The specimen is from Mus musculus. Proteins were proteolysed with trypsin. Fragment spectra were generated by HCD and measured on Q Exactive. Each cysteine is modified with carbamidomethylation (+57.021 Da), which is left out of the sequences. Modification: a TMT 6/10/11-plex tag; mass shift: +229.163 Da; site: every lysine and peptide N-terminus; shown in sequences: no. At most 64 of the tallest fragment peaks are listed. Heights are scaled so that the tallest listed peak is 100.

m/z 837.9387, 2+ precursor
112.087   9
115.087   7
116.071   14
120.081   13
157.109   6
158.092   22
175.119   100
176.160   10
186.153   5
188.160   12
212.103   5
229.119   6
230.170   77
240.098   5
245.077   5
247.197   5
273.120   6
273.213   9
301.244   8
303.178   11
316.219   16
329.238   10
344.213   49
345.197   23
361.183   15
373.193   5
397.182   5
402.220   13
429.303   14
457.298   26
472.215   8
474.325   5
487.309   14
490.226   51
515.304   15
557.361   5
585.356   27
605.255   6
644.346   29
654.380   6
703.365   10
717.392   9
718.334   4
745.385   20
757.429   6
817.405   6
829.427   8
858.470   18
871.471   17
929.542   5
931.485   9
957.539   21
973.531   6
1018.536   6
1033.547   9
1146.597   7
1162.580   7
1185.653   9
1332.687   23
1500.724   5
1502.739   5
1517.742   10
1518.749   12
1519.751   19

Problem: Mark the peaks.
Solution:
* 175.119 = y1
* 361.183 = y3
* 490.226 = y4
* 605.255 = y5
* 718.334 = y6
* 817.405 = y7
* 344.213 = b1
* 457.298 = b2
* 585.356 = b3
* 745.385 = b4
* 858.470 = b5
* 957.539 = b6
* 1185.653 = b8
* 157.109 = y1-H2O
* 158.092 = y1-NH3
* 273.120 = y2-NH3
* 472.215 = y4-H2O
* 316.219 = a1
* 429.303 = a2
* 557.361 = a3
* 717.392 = a4
* 929.542 = a6
* 829.427 = precursor-NH3²⁺
* 229.119 = int(ID)
* 245.077 = int(DE)
* 373.193 = int(CLV)
* 112.087 = imm(R-NH3)
* 230.170 = intact tag

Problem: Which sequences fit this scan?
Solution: {"NLQCLVIDEADR": "99%"}

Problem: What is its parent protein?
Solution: ATP-dependent RNA helicase DDX18 (Ddx18, Q8K363), residues 316 to 327.

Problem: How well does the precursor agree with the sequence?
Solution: From the calculated m/z, 837.9378, an error of +1.1 ppm follows.